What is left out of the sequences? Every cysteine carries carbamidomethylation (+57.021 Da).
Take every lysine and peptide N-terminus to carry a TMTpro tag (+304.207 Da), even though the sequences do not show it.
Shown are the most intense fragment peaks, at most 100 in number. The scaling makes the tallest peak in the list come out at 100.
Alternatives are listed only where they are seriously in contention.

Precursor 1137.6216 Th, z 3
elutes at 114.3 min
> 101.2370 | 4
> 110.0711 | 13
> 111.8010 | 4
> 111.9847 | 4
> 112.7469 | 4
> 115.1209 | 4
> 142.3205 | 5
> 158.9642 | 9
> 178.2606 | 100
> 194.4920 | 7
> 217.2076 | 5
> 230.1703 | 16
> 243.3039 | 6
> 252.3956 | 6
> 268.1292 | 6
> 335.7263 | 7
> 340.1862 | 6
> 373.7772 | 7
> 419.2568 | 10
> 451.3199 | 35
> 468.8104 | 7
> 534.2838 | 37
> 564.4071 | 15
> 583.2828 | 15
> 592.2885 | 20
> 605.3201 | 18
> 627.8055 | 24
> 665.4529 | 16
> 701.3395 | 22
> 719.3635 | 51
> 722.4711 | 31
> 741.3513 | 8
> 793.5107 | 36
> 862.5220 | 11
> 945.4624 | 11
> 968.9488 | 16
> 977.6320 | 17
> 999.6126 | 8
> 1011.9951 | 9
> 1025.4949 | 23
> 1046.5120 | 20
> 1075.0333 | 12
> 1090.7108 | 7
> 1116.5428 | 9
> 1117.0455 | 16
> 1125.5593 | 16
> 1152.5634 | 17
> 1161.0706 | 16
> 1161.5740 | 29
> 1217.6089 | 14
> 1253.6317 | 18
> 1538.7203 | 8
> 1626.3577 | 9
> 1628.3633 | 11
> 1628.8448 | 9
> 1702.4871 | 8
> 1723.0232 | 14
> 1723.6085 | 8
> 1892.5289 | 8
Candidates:
1) NDANPETHAFVTSPEIVTALAIAGTLK and a sodium ion in place of a proton (+21.982 Da), position not fixed by the fragments - highly likely, 90%
Protein: Aconitate hydratase, mitochondrial (Aco2, Q99KI0); Location: 480-506; Taxon: Mus musculus
Annotation: immonium H (110.07), b1 (419.26), y1 (451.32), b2 (534.28), y2 (564.41), b8-H2O++ (583.28), b8++ (592.29), b3 (605.32), b9++ (627.81), y3 (665.45), b10++ (701.34), b4 (719.36), y4 (722.47), y5 (793.51), b6 (945.46), b15++ (968.95), y7 (977.63), b16++ (1025.49), b7 (1046.51), b17++ (1075.03), y8 (1090.71), b18-H2O++ (1116.54), b18-NH3++ (1117.05), b18++ (1125.56), b19-NH3++ (1152.56), b19++ (1161.07), b19++ isotope (1161.57), b20++ (1217.61), y14 (1723.02)

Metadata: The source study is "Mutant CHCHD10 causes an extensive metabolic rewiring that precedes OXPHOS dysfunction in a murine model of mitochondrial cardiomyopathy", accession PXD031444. The sample material stems from Mus musculus. Experimental condition: material: heart. Digestion enzyme: trypsin. The mass spectrometer used was Orbitrap Fusion Lumos, with HCD as the fragmentation method.